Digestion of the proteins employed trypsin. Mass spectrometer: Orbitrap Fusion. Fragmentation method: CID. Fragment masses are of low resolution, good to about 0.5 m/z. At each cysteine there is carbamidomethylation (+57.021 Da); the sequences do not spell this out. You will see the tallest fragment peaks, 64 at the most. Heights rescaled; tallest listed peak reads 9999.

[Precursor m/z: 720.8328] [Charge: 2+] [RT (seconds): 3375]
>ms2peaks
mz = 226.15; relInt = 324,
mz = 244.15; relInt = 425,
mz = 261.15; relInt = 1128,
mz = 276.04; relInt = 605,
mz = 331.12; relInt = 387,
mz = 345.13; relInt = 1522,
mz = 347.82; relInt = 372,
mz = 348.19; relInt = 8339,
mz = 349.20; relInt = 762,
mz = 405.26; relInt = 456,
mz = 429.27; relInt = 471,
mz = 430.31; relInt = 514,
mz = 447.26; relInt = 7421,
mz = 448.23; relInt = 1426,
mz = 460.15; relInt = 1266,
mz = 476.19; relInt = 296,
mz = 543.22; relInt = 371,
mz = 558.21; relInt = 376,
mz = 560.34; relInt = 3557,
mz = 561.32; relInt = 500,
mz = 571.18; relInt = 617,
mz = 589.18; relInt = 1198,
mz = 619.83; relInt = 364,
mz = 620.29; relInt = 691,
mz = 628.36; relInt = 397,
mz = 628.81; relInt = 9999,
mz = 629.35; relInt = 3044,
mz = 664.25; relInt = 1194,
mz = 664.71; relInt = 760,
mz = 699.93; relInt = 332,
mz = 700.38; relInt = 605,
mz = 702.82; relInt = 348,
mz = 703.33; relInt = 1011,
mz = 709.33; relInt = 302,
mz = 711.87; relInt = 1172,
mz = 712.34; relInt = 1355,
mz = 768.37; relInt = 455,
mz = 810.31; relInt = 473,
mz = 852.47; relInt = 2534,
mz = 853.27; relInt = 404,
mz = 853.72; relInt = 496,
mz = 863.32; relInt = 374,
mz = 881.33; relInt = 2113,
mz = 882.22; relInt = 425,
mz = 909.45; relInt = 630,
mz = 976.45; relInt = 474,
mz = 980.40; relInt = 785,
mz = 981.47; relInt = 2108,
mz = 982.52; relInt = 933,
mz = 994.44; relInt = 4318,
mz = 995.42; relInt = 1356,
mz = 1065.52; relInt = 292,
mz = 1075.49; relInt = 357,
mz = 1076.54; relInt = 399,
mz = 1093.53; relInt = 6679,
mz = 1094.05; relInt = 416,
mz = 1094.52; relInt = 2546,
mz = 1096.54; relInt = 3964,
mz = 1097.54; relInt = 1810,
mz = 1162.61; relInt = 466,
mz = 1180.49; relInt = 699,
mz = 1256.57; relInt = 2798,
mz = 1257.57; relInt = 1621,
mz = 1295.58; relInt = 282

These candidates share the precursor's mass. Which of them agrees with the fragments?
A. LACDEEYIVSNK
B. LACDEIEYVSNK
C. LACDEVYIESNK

Select A (LACDEEYIVSNK).

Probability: 0.99
Assigned peaks:
y2-NH3 244.15
y2 261.15
y3-NH3 331.12
b3 345.13
y3 348.19
y4-H2O 429.27
y4-NH3 430.31
y4 447.26
y4 isotope 448.23
b4 460.15
y5-NH3 543.22
y5 560.34
b5-H2O 571.18
b5 589.18
y10++ 628.81
y11++ 664.25
b6-H2O 700.38
prec-H2O++ 711.87
y7 852.47
b7-H2O 863.32
b7 881.33
b7 isotope 882.22
b8-H2O 976.45
y8 981.47
y8 isotope 982.52
b8 994.44
b8 isotope 995.42
a9 1065.52
b9-H2O 1075.49
b9 1093.53
y9 1096.54
y9 isotope 1097.54
b10-H2O 1162.61
b10 1180.49
y10 1256.57
y10 isotope 1257.57